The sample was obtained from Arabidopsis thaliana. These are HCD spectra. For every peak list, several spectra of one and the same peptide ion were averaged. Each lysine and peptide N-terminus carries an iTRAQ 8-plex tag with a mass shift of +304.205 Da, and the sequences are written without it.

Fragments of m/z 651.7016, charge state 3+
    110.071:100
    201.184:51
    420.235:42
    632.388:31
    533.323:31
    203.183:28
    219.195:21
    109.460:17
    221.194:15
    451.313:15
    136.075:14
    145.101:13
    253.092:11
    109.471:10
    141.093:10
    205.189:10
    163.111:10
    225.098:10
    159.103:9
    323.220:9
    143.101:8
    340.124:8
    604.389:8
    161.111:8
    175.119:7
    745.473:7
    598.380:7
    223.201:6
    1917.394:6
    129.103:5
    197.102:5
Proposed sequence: DLVIESHDAAFK (high, 99%)
Mods: only the fixed ones
Formula: C74[13C]14H141N21[15N]2O26
Source protein: Allene oxide synthase, chloroplastic (CYP74A, Q96242)
Organism: Arabidopsis thaliana
Residues the ladder does not order: E5-A10
Assignments:
    110.071:100 H immonium
    201.184:51 ?
    420.235:42 b1
    632.388:31 b3
    533.323:31 b2
    203.183:28 ?
    219.195:21 ?
    109.460:17 ?
    221.194:15 ?
    451.313:15 y1
    136.075:14 ?
    145.101:13 ?
    253.092:11 internal-HD
    109.471:10 ?
    141.093:10 ?
    205.189:10 ?
    163.111:10 ?
    225.098:10 internal-SH
    159.103:9 ?
    323.220:9 ?
    143.101:8 ?
    340.124:8 internal-SHD
    604.389:8 a3
    161.111:8 ?
    175.119:7 ?
    745.473:7 b4
    598.380:7 y2
    223.201:6 ?
    1917.394:6 ?
    129.103:5 ?
    197.102:5 internal-SH-CO